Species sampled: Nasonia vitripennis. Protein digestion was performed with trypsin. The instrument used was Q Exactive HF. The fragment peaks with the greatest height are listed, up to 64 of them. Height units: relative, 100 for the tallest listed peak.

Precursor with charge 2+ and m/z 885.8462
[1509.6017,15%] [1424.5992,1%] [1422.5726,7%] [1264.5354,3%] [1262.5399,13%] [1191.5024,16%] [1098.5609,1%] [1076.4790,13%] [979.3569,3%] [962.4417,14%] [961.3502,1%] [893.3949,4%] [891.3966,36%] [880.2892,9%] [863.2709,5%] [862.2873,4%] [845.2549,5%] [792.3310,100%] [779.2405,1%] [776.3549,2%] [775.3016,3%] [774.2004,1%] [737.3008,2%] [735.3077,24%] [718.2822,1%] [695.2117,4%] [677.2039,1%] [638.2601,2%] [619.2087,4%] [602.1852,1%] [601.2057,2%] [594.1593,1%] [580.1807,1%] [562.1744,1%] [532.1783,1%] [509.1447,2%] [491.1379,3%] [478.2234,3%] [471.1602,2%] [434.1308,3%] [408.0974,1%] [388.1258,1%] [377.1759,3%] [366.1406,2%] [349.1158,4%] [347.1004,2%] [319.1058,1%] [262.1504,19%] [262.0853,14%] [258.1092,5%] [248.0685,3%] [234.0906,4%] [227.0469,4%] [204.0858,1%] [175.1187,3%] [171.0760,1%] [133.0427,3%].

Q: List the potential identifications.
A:
* TC(+57.02)SC(+57.02)ADNAVGPC(+57.02)TDSR 0.99

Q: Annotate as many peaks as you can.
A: 133.0427 (imm(C(cam))), 175.1187 (y1), 234.0906 (a2), 248.0685 (int. C(+57.02)S), 262.0853 (b2), 262.1504 (y2), 319.1058 (int. SC(+57.02)A), 347.1004 (int. C(+57.02)AD), 349.1158 (b3), 377.1759 (y3), 408.0974 (int. C(+57.02)SC(+57.02)), 434.1308 (int. SC(+57.02)AD), 478.2234 (y4), 491.1379 (b4-H2O), 509.1447 (b4), 562.1744 (b5-H2O), 580.1807 (b5), 638.2601 (y5), 677.2039 (b6-H2O), 695.2117 (b6), 718.2822 (y6-NH3), 735.3077 (y6), 775.3016 (y7-NH3), 792.3310 (y7), 862.2873 (b8-H2O), 863.2709 (b8-NH3), 880.2892 (b8), 891.3966 (y8), 961.3502 (b9-H2O), 962.4417 (y9), 979.3569 (b9), 1076.4790 (y10), 1191.5024 (y11), 1262.5399 (y12), 1422.5726 (y13), 1509.6017 (y14)

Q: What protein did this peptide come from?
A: Nidogen (A0A7M7Q578), residues 1359 to 1374; it is shared, with other genes numbering 2.